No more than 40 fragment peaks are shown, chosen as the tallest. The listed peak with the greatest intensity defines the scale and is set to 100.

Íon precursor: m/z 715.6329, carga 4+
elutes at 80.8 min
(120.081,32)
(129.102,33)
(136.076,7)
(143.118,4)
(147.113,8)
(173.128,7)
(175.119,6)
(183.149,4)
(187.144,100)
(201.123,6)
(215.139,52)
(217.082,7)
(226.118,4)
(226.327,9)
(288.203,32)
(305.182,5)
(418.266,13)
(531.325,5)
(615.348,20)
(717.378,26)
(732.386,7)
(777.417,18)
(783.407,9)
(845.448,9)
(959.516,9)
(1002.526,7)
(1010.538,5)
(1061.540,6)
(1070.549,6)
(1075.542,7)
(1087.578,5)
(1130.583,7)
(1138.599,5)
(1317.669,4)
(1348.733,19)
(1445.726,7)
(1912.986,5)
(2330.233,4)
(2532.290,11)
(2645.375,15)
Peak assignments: 147.113 (y1 +K) | 305.182 (y3 +GT) | 418.266 (y4 +L) | 717.378 (y7 +PSD) | 959.516 (y9 +NK) | 1087.578 (y10 +Q) | 2330.233 (y20) | 777.417 (y20³⁺) | 2532.290 (y22 +SD) | 2645.375 (y23 +L) | 215.139 (b2 +TL) | 129.102 (y1-H2O) | 201.123 (y4-NH3²⁺) | 1070.549 (y10-NH3) | 187.144 (a2) | 136.076 (immonium Y)
Peptide: TLLSDPTYRELIEQLQNKPSDLGTK, probability 90%
Modified residues: none
Elemental formula: C125H207N33O43
Matched intensity: 58%
Bond coverage: 9 of 24
Protein's organism: Rattus norvegicus

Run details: Source organism: Rattus norvegicus. Visual cortex homogenized in 8 M urea, reduced, alkylated, trypsin digested, C18 cleanup; nanoLC on PepMap Neo C18 with Orbitrap Exploris 480, positive mode, DDA (90 min gradient) and DIA (60 min, variable 8 m/z windows). Experimental condition: strain: Brown Norway; material: visual cortex; treatment: orchiectomy. Peptides were generated by digestion with trypsin. Tandem mass spectra were obtained on Orbitrap Exploris 480.